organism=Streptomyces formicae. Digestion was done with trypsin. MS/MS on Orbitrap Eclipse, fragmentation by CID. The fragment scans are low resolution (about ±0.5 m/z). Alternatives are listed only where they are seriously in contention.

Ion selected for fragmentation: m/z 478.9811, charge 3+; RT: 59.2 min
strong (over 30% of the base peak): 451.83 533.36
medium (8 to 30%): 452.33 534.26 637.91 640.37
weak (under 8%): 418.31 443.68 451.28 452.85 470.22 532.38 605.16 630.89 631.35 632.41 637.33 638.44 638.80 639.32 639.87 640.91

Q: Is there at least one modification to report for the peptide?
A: Yes. On the peptide: a TMTpro tag on the N-terminus and a TMTpro tag on K6.

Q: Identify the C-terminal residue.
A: R, arginine.

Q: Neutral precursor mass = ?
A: The calculation (m/z − 1.00728) × 3 returns 1433.921 Da.

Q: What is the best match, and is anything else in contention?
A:
- [TMTpro]-LDVPVK[TMTpro]R [fairly high]

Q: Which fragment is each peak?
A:
- y5²⁺, 451.83
- b2, 533.36
- b2 iso1, 534.26
- b6²⁺, 630.89